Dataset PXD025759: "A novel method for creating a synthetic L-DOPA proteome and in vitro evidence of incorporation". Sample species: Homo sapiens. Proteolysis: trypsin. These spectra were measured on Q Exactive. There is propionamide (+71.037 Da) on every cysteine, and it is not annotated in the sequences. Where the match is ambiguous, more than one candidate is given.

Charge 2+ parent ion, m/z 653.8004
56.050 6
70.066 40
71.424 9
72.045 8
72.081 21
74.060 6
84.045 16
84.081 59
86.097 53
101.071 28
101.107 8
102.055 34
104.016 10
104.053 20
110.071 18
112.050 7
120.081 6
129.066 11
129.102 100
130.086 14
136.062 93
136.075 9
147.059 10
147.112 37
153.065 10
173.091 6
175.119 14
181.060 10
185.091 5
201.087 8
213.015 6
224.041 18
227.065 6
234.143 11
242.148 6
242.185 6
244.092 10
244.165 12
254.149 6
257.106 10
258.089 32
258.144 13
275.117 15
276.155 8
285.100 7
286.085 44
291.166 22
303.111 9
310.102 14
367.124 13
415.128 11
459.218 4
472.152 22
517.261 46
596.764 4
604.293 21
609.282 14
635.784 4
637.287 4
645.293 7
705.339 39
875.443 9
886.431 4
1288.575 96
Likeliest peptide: QCEGITSPEGSK
Confidence in the match: 99%
Mods: only the fixed ones
Monoisotopic mass: 1305.5871 Da
Precursor mass error: -0.6 ppm
Intensity explained: 53%
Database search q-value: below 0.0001
Protein's organism: Homo sapiens
Residues the ladder does not order: Q1-C2, G4-I5, P8-E9
Labelled peaks:
129.102	y1-18
84.081	Imm-K-17
86.097	Imm-L/I
517.261	y5
286.085	b2-17
70.066	Imm-P
705.339	y7
147.112	y1
102.055	Imm-E
101.071	a1
291.166	y3
472.152	b4-17
604.293	y6
84.045	Imm-E-18
275.117	a2
130.086	y1-17
415.128	b3-17
234.143	y2
875.443	y9
303.111	b2
101.107	Imm-K
285.100	b2-18
74.060	Imm-T